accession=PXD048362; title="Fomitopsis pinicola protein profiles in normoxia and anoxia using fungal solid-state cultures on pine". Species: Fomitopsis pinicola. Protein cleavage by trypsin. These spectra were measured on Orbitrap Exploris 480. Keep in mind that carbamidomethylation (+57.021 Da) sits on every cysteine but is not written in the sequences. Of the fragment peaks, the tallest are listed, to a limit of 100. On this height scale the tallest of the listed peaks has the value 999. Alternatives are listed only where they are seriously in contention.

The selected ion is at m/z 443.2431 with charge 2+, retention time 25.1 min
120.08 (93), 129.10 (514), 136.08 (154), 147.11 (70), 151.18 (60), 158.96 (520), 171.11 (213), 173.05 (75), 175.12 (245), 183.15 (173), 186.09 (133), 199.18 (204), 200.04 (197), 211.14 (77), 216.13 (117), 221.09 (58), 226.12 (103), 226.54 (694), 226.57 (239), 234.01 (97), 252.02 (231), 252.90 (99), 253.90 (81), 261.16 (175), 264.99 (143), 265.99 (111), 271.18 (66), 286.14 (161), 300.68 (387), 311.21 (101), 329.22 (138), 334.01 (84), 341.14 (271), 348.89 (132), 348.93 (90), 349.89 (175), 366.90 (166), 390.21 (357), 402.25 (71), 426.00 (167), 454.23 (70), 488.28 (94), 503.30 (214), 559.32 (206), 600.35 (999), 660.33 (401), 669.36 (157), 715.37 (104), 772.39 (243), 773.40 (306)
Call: LGDPITNR
Estimated confidence: almost certain, 99%
Mods: none | Matched intensity: 29% | Order taken from the database: T6-N7
Ions assigned: y(1) 175.12 | y(3) 390.21 | y(4) 503.30 | y(5) 600.35 | y(5) 2+ 300.68 | y(6) 715.37 | y(7) 772.39 | b(2) 171.11 | b(3) 286.14